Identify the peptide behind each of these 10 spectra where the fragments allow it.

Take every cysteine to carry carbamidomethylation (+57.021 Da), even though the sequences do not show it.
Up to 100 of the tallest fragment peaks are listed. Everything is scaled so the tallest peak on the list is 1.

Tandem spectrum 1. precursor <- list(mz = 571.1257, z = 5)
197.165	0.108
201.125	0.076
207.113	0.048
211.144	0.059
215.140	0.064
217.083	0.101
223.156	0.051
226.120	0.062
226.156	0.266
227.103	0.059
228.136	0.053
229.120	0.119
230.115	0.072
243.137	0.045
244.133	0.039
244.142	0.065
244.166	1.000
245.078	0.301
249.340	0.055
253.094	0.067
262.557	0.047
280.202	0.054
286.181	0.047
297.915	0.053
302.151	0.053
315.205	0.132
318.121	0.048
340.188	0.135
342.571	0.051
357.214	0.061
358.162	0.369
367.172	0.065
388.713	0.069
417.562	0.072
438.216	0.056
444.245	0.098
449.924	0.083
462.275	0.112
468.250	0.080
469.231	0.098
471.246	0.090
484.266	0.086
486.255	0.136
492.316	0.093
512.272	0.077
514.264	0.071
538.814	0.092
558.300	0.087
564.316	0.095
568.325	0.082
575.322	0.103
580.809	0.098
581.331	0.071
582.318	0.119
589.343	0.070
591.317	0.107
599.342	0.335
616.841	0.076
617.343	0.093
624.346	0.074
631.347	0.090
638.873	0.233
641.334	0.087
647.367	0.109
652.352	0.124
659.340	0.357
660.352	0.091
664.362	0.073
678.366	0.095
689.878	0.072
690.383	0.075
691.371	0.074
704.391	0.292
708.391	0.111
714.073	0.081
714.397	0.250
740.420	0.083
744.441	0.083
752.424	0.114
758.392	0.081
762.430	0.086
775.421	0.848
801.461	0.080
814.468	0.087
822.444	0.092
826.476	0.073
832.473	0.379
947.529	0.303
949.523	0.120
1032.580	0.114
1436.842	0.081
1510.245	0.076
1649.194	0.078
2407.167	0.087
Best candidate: KLDELLGKDHTQVVSLKDKLEFAPK
How sure: 98%
Molecular formula: C129H215N33O39
Species: Homo sapiens
Marked peaks:
m/z 226.156: y2-H2O
m/z 244.166: y2
m/z 315.205: y3
m/z 340.188: b3-NH3
m/z 357.214: b3
m/z 358.162: int(LDE)
m/z 367.172: int(HTQ)
m/z 417.562: b11+++
m/z 444.245: int(SLKD)
m/z 462.275: y4
m/z 468.250: b4-H2O
m/z 469.231: b4-NH3
m/z 471.246: int(LDEL)
m/z 486.255: b4
m/z 568.325: y15+++
m/z 575.322: b10++
m/z 581.331: b5-H2O
m/z 582.318: b5-NH3
m/z 591.317: y5
m/z 599.342: b5
m/z 616.841: b11-H2O++
m/z 617.343: b11-H2O++ isotope
m/z 652.352: y17+++
m/z 689.878: b12++
m/z 690.383: b12++ isotope
m/z 704.391: y6
m/z 714.073: y19+++
m/z 752.424: b7-NH3
m/z 801.461: y14++
m/z 814.468: y7-H2O
m/z 832.473: y22+++
m/z 947.529: y8

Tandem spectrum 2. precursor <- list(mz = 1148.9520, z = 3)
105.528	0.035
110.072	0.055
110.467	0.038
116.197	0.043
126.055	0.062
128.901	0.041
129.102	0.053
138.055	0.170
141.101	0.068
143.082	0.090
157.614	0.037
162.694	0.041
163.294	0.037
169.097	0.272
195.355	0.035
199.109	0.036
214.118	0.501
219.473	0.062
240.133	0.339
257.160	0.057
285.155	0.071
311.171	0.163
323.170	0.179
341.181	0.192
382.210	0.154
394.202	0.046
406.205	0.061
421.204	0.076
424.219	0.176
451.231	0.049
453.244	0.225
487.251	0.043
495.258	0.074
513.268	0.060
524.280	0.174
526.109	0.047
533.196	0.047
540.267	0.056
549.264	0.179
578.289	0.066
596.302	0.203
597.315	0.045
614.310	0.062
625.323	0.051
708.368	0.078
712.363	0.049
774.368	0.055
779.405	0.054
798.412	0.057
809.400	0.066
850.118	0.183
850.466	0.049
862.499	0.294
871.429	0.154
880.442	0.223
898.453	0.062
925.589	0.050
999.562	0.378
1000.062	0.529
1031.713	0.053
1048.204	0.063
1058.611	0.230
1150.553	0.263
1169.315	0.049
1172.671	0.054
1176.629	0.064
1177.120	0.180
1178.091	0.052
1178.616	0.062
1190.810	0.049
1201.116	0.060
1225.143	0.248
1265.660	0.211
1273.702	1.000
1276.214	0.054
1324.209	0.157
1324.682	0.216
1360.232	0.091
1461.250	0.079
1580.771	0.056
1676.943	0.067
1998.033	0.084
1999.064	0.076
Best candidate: AAAAPAATTATPPPEGAPPQPGVHNLPVPTLFGTVK selected as M+1
How sure: 90%
Molecular formula: C157H247N41O46
Species: Homo sapiens
Marked peaks:
m/z 110.072: imm(H)
m/z 129.102: y1-H2O
m/z 143.082: b2
m/z 214.118: b3
m/z 240.133: int(AAP)
m/z 257.160: a4
m/z 285.155: b4
m/z 311.171: int(AAAP)
m/z 323.170: int(PPQ)
m/z 341.181: int(PAAT)
m/z 382.210: b5
m/z 421.204: int(PPPE)
m/z 453.244: b6
m/z 513.268: int(PAATTA)
m/z 524.280: b7
m/z 549.264: int(PPPEGA)
m/z 625.323: b8
m/z 708.368: b9-H2O
m/z 779.405: b10-H2O
m/z 862.499: y8
m/z 880.442: b11-H2O
m/z 898.453: b11
m/z 999.562: y19++
m/z 1000.062: y19++ isotope
m/z 1058.611: y10
m/z 1176.629: y23++
m/z 1225.143: y24++
m/z 1273.702: y25++
m/z 1324.209: y26++

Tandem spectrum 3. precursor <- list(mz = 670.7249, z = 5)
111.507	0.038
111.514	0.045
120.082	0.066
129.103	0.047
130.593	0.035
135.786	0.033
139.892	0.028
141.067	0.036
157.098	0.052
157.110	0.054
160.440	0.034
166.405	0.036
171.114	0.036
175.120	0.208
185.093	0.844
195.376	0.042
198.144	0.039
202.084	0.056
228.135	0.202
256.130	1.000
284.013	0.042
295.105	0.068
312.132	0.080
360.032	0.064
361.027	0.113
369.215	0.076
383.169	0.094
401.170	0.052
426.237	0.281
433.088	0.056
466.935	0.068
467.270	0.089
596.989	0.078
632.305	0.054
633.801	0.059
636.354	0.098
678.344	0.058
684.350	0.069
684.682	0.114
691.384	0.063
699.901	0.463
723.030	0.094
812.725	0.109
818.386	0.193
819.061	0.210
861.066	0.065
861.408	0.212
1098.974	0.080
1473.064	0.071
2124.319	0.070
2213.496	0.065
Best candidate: [Acetyl]-AAALGASGGAGAGDDDFDQFDKPGAERSWRRR
How sure: 90%
Molecular formula: C141H213N47O49
Species: Homo sapiens
Marked peaks:
m/z 120.082: imm(F)
m/z 157.098: a2
m/z 157.110: y1-H2O
m/z 171.114: int(LG)
m/z 175.120: y1
m/z 185.093: b2
m/z 202.084: int(SGG)
m/z 228.135: a3
m/z 256.130: b3
m/z 369.215: b4
m/z 426.237: b5
m/z 466.935: y11+++
m/z 467.270: y11+++ isotope
m/z 596.989: y14+++
m/z 684.350: y16+++
m/z 684.682: y16+++ isotope
m/z 691.384: y11-NH3++
m/z 699.901: y11++
m/z 818.386: y20+++
m/z 861.066: y22+++

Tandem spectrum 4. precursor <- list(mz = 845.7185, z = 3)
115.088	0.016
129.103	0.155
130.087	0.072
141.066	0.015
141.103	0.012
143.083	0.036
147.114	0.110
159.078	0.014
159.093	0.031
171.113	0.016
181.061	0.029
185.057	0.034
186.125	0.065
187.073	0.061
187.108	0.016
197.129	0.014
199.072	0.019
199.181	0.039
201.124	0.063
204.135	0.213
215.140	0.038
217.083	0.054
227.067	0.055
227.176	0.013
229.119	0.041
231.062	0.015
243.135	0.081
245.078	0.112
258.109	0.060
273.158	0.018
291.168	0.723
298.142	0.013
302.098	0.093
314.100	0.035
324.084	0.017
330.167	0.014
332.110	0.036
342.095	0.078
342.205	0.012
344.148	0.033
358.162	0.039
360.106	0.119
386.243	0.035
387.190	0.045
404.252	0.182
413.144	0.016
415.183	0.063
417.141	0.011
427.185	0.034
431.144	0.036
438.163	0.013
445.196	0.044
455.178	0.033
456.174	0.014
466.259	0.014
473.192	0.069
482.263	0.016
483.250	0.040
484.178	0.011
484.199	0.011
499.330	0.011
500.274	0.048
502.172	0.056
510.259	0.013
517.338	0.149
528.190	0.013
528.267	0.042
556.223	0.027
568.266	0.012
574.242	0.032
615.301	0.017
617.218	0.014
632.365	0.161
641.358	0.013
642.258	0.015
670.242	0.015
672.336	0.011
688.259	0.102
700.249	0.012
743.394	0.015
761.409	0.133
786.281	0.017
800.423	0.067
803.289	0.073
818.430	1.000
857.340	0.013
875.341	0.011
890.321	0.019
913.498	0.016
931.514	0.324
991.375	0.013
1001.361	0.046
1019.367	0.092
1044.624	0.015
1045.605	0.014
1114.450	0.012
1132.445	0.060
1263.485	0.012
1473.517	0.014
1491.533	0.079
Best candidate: AADEDWDSELEDDLLGEDLLSGK
How sure: 99%
Molecular formula: C107H163N25O46
Species: Homo sapiens
Marked peaks:
m/z 115.088: a2
m/z 129.103: y1-H2O
m/z 130.087: y1-NH3
m/z 143.083: b2
m/z 147.114: y1
m/z 159.078: int(AD-CO)
m/z 159.093: imm(W)
m/z 171.113: int(LG)
m/z 186.125: y2-H2O
m/z 187.073: int(AD)
m/z 187.108: y2-NH3
m/z 199.072: int(SE-H2O)
m/z 199.181: int(LL-CO)
m/z 201.124: int(LS)
m/z 204.135: y2
m/z 215.140: int(EL-CO)
m/z 217.083: int(SE)
m/z 227.067: int(DE-H2O)
m/z 227.176: int(LL)
m/z 229.119: int(DL)
m/z 231.062: int(DD)
m/z 243.135: int(EL)
m/z 245.078: int(DE)
m/z 258.109: b3
m/z 273.158: y3-H2O
m/z 291.168: y3
m/z 302.098: int(GED)
m/z 314.100: int(DSE-H2O)
m/z 330.167: int(SEL)
m/z 332.110: int(DSE)
m/z 342.095: int(DED-H2O)
m/z 342.205: int(DLL)
m/z 344.148: int(DDL)
m/z 358.162: int(LED)
m/z 360.106: int(DED)
m/z 386.243: y4-H2O
m/z 404.252: y4
m/z 415.183: int(LGED)
m/z 417.141: int(DWD)
m/z 431.144: int(ADED)
m/z 445.196: int(DSEL)
m/z 466.259: y9++
m/z 473.192: int(LEDD)
m/z 499.330: y5-H2O
m/z 517.338: y5
m/z 632.365: y6
m/z 688.259: b6
m/z 743.394: y7-H2O
m/z 761.409: y7
m/z 800.423: y8-H2O
m/z 803.289: b7
m/z 818.430: y8
m/z 890.321: b8
m/z 913.498: y9-H2O
m/z 931.514: y9
m/z 991.375: a9
m/z 1001.361: b9-H2O
m/z 1019.367: b9
m/z 1132.445: b10

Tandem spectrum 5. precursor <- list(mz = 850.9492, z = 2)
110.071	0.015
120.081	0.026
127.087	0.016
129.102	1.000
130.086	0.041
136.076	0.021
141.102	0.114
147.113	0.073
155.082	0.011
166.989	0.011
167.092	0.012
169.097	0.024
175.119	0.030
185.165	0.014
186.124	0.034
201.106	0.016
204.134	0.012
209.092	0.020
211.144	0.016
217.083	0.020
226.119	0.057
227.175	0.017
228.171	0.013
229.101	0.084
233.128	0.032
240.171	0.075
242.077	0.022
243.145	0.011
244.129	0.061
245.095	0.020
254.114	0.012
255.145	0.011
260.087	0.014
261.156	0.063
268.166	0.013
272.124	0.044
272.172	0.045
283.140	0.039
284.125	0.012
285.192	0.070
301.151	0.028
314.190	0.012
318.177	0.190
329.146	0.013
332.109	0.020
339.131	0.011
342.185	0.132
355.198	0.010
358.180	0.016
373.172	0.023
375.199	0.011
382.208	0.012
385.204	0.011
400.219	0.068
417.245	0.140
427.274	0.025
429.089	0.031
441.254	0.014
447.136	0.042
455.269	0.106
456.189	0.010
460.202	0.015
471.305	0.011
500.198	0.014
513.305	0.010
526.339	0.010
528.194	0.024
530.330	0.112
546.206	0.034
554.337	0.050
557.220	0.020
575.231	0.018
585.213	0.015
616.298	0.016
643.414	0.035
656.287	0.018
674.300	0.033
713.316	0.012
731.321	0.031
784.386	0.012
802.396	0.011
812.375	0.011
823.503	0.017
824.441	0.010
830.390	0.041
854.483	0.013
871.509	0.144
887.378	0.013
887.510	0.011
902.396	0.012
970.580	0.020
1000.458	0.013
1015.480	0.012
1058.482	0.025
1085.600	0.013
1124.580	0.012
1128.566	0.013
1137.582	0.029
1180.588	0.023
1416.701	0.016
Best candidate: [Carbamyl]-VKDTEDVPMILVGNK
How sure: 99%
Molecular formula: C73H125N19O25S
Species: Homo sapiens
Marked peaks:
m/z 129.102: y1-H2O
m/z 130.086: y1-NH3
m/z 147.113: y1
m/z 243.145: y2-H2O
m/z 244.129: y2-NH3
m/z 261.156: y2
m/z 301.151: y3-NH3
m/z 318.177: y3
m/z 342.185: int(PMI)
m/z 400.219: y4-NH3
m/z 417.245: y4
m/z 441.254: int(VPMI)
m/z 455.269: int(PMIL)
m/z 513.305: y5-NH3
m/z 530.330: y5
m/z 554.337: int(PMILV)
m/z 616.298: b5
m/z 643.414: y6
m/z 713.316: b6-H2O
m/z 731.321: b6
m/z 802.396: a7
m/z 812.375: b7-H2O
m/z 830.390: b7
m/z 854.483: y8-NH3
m/z 871.509: y8
m/z 970.580: y9
m/z 1058.482: b9
m/z 1085.600: y10

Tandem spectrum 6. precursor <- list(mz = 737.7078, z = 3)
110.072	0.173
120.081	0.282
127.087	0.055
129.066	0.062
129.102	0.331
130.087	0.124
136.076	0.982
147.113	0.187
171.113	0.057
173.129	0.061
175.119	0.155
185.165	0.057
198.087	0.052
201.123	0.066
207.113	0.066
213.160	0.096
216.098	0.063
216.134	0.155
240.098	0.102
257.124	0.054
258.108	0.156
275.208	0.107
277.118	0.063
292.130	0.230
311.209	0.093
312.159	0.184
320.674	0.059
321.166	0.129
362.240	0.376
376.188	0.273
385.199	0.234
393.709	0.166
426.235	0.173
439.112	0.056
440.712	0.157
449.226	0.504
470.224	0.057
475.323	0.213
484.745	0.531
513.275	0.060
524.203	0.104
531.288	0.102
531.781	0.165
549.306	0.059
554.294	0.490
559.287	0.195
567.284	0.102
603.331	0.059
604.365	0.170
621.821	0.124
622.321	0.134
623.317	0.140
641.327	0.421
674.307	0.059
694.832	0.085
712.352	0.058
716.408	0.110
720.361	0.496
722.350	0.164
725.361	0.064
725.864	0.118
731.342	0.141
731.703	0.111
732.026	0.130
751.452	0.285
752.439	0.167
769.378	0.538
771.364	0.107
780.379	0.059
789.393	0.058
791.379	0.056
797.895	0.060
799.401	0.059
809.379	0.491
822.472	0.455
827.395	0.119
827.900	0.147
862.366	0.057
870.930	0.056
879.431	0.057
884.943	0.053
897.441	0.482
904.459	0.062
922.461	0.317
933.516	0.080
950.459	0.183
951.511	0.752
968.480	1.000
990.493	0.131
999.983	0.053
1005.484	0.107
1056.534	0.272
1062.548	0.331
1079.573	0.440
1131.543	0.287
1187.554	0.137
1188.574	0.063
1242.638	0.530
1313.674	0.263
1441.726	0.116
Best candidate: [Acetyl]-GIVDQSQQAYQEAFEISKK
How sure: 90%
Molecular formula: C97H151N25O34
Species: Homo sapiens
Marked peaks:
m/z 120.081: imm(F)
m/z 129.102: y1-H2O
m/z 130.087: y1-NH3
m/z 136.076: imm(Y)
m/z 147.113: y1
m/z 275.208: y2
m/z 362.240: y3
m/z 475.323: y4
m/z 531.288: y9-H2O++
m/z 531.781: y9-NH3++
m/z 604.365: y5
m/z 621.821: y10++
m/z 622.321: y10++ isotope
m/z 731.703: p-H2O+++
m/z 732.026: p-NH3+++
m/z 822.472: y7
m/z 950.459: y16++
m/z 951.511: y8
m/z 999.983: y17++
m/z 1056.534: y18++
m/z 1062.548: y9-NH3
m/z 1079.573: y9
m/z 1242.638: y10
m/z 1313.674: y11
m/z 1441.726: y12

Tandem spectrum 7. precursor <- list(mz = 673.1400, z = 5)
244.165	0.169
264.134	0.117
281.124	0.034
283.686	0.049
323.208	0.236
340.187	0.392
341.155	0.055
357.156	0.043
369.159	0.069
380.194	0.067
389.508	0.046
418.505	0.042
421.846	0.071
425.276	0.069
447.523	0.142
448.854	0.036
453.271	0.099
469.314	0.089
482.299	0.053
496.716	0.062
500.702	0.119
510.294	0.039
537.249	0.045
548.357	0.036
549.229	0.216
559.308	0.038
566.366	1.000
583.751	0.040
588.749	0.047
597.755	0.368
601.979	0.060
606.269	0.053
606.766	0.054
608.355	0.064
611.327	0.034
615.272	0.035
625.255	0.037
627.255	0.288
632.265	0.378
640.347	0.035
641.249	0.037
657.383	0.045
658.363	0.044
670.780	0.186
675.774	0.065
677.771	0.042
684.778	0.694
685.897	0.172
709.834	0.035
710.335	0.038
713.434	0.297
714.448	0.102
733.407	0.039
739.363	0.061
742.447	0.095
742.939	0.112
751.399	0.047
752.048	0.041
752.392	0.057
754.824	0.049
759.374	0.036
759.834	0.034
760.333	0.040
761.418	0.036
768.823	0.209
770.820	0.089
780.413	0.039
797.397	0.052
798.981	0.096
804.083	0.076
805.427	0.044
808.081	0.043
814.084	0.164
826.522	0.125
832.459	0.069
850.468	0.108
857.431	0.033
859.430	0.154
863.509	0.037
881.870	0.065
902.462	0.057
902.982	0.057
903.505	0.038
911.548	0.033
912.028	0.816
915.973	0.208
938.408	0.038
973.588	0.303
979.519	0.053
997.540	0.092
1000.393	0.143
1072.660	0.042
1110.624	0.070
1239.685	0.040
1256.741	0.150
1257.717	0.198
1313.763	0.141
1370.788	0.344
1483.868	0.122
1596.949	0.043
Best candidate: [Carbamyl]-SCDTPPPCPRCPAPELLGGPSVFLFPPKPK
How sure: 90%
Molecular formula: C151H233N39O42S3
Species: Homo sapiens
Marked peaks:
m/z 244.165: y2
m/z 283.686: y5++
m/z 323.208: int(PPK)
m/z 340.187: int(PEL)
m/z 453.271: int(PELL)
m/z 469.314: y4
m/z 510.294: int(PELLG)
m/z 566.366: y5
m/z 608.355: y17+++
m/z 657.383: y12++
m/z 685.897: y13++
m/z 713.434: y6
m/z 798.981: y15++
m/z 826.522: y7
m/z 863.509: y16++
m/z 912.028: y17++
m/z 973.588: y8
m/z 1072.660: y9
m/z 1256.741: y11
m/z 1313.763: y12
m/z 1370.788: y13
m/z 1483.868: y14
m/z 1596.949: y15

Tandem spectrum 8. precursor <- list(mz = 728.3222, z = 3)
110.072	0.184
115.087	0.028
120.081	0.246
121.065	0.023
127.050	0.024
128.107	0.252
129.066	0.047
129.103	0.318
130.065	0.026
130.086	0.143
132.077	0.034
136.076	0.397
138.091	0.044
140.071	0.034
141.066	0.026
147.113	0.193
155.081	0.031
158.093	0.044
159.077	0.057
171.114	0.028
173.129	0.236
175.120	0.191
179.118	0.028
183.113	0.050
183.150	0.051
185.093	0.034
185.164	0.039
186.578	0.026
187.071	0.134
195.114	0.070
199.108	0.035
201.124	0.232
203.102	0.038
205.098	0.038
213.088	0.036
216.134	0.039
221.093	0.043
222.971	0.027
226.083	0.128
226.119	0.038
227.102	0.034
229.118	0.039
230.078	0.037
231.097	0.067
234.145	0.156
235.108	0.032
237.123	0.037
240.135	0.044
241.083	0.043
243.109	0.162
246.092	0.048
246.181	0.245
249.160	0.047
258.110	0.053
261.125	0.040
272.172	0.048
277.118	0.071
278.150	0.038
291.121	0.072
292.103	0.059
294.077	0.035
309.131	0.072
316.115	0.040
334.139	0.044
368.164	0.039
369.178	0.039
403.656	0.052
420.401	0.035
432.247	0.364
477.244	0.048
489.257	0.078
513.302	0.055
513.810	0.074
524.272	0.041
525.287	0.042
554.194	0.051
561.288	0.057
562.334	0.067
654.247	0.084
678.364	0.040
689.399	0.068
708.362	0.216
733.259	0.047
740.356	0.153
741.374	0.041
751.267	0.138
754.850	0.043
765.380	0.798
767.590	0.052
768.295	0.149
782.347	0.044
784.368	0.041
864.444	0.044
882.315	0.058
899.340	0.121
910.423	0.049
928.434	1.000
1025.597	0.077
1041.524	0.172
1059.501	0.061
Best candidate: GNHETDNMNQIYGFEGEVK selected as M+1
How sure: 90%
Molecular formula: C92H136N26O34S
Species: Homo sapiens
Marked peaks:
m/z 110.072: imm(H)
m/z 120.081: imm(F)
m/z 129.103: y1-H2O
m/z 130.086: y1-NH3
m/z 136.076: imm(Y)
m/z 147.113: y1
m/z 159.077: int(EG-CO)
m/z 187.071: int(EG)
m/z 201.124: int(EV-CO)
m/z 203.102: int(ET-CO)
m/z 205.098: int(GF)
m/z 213.088: int(ET-H2O)
m/z 221.093: int(YG)
m/z 229.118: int(EV)
m/z 230.078: int(DN)
m/z 231.097: int(ET)
m/z 243.109: int(NQ)
m/z 246.092: int(NM)
m/z 246.181: y2
m/z 277.118: int(FE)
m/z 291.121: b3-H2O
m/z 292.103: b3-NH3
m/z 309.131: b3
m/z 316.115: int(EGE)
m/z 334.139: int(GFE)
m/z 368.164: int(YGF)
m/z 432.247: y4
m/z 561.288: y5
m/z 654.247: b6
m/z 708.362: y6
m/z 751.267: b7-NH3
m/z 765.380: y7
m/z 768.295: b7
m/z 882.315: b8-NH3
m/z 899.340: b8
m/z 910.423: y8-H2O
m/z 928.434: y8
m/z 1041.524: y9

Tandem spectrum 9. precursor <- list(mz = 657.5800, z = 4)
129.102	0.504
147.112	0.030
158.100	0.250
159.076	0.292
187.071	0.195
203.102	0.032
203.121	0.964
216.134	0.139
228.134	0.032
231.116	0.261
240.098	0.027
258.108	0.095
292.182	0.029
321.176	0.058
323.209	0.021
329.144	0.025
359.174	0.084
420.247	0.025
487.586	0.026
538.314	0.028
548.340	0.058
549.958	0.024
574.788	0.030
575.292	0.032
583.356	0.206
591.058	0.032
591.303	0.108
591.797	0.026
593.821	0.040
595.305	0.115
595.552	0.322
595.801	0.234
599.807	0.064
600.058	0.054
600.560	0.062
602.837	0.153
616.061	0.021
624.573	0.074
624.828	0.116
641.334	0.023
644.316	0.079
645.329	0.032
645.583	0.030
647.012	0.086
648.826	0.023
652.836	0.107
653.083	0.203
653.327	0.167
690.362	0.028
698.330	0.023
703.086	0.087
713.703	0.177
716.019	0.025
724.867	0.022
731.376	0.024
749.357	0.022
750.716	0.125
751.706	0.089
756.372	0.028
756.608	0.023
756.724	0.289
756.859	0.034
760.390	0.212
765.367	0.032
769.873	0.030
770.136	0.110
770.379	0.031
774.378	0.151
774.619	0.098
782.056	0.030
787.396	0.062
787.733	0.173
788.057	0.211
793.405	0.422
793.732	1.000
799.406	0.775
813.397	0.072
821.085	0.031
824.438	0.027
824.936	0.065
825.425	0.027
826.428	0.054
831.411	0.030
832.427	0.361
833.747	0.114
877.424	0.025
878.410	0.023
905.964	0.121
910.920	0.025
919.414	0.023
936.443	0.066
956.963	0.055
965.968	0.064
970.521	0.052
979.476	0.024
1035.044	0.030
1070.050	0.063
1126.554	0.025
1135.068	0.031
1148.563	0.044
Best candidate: MVQEAEKYKAEDEKQRDKVSSK selected as M+1
How sure: 70%
Next best: MVQ[Deamidated]EAEKYKAEDEKQRDKVSSK, 15%
Species: Homo sapiens
Marked peaks (best match):
m/z 129.102: y1-H2O
m/z 147.112: y1
m/z 203.121: a2
m/z 216.134: y2-H2O
m/z 231.116: b2
m/z 321.176: y3
m/z 329.144: int(QEA)
m/z 359.174: b3
m/z 420.247: y4
m/z 538.314: y9++
m/z 548.340: y5
m/z 549.958: y14+++
m/z 599.807: y20++++
m/z 600.058: y20++++ isotope
m/z 602.837: y10++
m/z 624.573: y21++++
m/z 624.828: y21++++ isotope
m/z 647.012: y16+++
m/z 652.836: p-H2O++++
m/z 653.083: p-NH3++++
m/z 653.327: p-NH3++++ isotope
m/z 713.703: y18+++
m/z 724.867: y12++
m/z 756.724: y19+++
m/z 760.390: y13++
m/z 799.406: y20+++
m/z 824.438: y14++
m/z 824.936: y14++ isotope
m/z 832.427: y21+++
m/z 905.964: y15++
m/z 1070.050: y18++

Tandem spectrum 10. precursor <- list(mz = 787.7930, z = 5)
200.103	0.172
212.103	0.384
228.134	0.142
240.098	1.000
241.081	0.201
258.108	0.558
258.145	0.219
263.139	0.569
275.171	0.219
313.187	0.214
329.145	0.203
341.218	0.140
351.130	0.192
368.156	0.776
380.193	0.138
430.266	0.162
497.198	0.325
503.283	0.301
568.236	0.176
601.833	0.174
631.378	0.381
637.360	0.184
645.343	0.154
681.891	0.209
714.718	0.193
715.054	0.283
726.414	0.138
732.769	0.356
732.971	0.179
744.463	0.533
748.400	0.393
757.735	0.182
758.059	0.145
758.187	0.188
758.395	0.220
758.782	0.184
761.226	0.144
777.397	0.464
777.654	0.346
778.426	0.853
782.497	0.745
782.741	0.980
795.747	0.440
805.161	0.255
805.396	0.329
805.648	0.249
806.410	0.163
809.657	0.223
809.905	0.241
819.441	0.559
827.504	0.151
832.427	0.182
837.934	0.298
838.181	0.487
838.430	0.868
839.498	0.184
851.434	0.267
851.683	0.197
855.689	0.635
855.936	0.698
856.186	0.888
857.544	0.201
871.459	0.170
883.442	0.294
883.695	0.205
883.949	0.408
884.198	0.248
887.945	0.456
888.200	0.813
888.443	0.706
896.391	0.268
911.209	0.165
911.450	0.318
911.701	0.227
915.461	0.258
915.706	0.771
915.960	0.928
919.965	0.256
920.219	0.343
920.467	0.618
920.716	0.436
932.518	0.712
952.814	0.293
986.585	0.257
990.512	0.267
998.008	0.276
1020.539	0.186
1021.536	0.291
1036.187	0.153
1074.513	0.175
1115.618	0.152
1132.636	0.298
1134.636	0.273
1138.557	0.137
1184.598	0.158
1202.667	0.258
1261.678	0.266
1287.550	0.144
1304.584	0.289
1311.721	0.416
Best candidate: EQQEAIEHIDEVQNEIDRLNEQASEEILKVEQK selected as M+1
How sure: 45%
Next best: EQQEAIEHIDEVQN[Deamidated]EIDRLNEQASEEILKVEQK, 15%; EQQEAIEHIDEVQNEIDRLN[Deamidated]EQASEEILKVEQK, 10%; EQQEAIEHIDEVQNEIDRLNEQ[Deamidated]ASEEILKVEQK, 10%; another sequence or form, 20%
Marked peaks (best match):
m/z 240.098: b2-H2O
m/z 241.081: b2-NH3
m/z 258.108: b2
m/z 258.145: y2-NH3
m/z 275.171: y2
m/z 329.145: int(QEA)
m/z 368.156: b3-H2O
m/z 380.193: int(IEH)
m/z 497.198: b4-H2O
m/z 503.283: y4
m/z 568.236: b5-H2O
m/z 601.833: y10++
m/z 631.378: y5
m/z 637.360: y11++
m/z 714.718: y18+++
m/z 715.054: y18+++ isotope
m/z 744.463: y6
m/z 757.735: y19+++
m/z 795.747: y20+++
m/z 838.430: y21+++
m/z 857.544: y7
m/z 871.459: y22+++
m/z 952.814: y24+++
m/z 986.585: y8
m/z 990.512: y25+++
m/z 1036.187: y26+++
m/z 1115.618: y9
m/z 1184.598: y20-NH3++
m/z 1202.667: y10
m/z 1304.584: b11-H2O

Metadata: The sample under study is from Homo sapiens. Proteins were digested with trypsin. Fragmentation by HCD.